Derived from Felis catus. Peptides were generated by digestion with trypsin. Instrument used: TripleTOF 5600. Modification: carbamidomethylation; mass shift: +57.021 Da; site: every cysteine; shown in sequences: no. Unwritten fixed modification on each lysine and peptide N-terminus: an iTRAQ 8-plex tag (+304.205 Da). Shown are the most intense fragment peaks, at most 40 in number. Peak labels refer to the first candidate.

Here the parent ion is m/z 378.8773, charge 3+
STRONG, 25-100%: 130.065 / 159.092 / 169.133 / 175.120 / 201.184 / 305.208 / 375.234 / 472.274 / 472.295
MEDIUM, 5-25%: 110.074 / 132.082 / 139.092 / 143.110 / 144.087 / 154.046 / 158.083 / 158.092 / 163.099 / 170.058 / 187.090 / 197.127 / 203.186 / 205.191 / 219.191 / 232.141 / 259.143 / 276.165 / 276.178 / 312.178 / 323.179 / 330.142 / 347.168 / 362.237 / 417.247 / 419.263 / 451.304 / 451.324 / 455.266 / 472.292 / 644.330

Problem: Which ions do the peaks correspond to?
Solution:
mz,ion
175.12,y1
276.17,y2
375.23,y3
472.29,y4
644.33,y6
158.09,y1-17
259.14,y2-17
455.27,y4-17
159.09,imm. W

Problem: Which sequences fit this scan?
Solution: WGDPVTR
Estimated confidence: 98%